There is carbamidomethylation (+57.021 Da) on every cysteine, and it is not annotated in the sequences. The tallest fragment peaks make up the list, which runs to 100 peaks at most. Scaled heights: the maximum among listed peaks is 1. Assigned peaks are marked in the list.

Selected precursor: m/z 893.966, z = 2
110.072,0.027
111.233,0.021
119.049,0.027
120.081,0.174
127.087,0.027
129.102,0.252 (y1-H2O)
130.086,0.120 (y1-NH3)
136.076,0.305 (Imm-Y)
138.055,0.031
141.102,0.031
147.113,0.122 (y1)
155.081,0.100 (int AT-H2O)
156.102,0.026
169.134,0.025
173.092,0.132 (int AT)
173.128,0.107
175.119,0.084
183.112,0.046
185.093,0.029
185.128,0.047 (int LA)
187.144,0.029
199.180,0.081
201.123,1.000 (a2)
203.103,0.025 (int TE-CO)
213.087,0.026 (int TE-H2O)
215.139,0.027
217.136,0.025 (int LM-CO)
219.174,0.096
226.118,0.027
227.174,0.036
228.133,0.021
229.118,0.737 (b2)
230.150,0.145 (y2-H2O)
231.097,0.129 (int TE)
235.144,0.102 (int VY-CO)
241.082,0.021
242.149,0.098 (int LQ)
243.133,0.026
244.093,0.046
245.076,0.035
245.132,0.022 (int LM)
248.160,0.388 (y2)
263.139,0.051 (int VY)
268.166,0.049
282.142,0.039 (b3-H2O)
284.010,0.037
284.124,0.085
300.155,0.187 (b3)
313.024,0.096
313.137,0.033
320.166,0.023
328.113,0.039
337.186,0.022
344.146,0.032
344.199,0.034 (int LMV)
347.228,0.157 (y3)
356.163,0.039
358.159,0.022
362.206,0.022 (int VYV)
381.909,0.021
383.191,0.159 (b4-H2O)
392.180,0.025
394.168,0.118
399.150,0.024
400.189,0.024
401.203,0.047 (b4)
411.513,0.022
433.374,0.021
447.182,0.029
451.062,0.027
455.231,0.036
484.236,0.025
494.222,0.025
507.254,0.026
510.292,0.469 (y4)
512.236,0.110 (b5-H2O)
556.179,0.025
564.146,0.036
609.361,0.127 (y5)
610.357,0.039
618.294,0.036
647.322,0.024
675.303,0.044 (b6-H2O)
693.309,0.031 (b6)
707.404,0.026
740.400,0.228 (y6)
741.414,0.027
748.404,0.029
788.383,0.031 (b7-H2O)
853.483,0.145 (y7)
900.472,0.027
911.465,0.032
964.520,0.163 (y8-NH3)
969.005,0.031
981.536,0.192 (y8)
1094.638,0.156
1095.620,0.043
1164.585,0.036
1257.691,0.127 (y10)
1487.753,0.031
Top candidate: DLATEYLQLMVYVTK
Certainty: confident
Other contenders: nothing close
Modifications: none
Formula: C82H131N17O25S
Theoretical neutral mass: 1785.9223 Da
Matched intensity: 70%
Bonds covered: 13 of 14
Protein match: Tumor necrosis factor ligand superfamily member 11 (TNFSF11, O14788)
Position in protein: 230-244
Organism: Homo sapiens
Stretches of unproven order: D1-L2

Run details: The sample was taken from Homo sapiens. Fragmentation technique: HCD.